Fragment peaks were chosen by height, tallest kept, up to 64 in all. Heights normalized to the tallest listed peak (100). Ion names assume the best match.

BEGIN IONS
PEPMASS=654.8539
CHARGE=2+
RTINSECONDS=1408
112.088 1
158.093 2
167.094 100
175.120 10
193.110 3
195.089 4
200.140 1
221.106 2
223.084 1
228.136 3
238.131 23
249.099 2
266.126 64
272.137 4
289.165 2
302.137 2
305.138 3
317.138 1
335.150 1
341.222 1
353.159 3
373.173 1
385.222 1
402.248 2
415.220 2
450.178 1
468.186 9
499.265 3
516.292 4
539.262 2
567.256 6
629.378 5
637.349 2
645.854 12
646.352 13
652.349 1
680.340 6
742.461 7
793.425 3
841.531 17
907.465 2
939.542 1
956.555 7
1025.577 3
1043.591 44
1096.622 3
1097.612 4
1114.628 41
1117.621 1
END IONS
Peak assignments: y1 +R (175.120), y2 +N (289.165), y3 +L (402.248), y4 +N (516.292), y5 +L (629.378), y6 +L (742.461), y7 +V (841.531), y8 +D (956.555), y9 +S (1043.591), y10 +A (1114.628), b2 +H[Carbamidomethyl]A (266.126), b3 +S (353.159), b4 +D (468.186), b5 +V (567.256), b6 +L (680.340), b7 +L (793.425), b8 +N (907.465), y1-17 (158.093), y2-17 (272.137), y3-17 (385.222), y4-17 (499.265), y9-18 (1025.577), y10-18 (1096.622), b3-18 (335.150), b4-18 (450.178), a1 (167.094), a2 (238.131), a5 (539.262), a6 (652.349), precursor-18^2+ (645.854), int LN-28 (200.140), int LN (228.136), int SDV (302.137), int LLN (341.222), int ASDV (373.173), int SDVL (415.220), imm(R-17) (112.088), precursor-18^2+ iso1 (646.352)
Match: H[Carbamidomethyl]ASDVLLNLNR
ID confidence: 75%
Next best: [Carbamidomethyl]-HASDVLLNLNR [15%]
The peaks do not settle the modification site.
Protein's organism: Homo sapiens
Measured neutral mass: 1307.693 Da

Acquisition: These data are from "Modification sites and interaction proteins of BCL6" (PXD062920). organism=Homo sapiens. Protein cleavage by trypsin. Instrument: Orbitrap Fusion Lumos (fragmentation by HCD).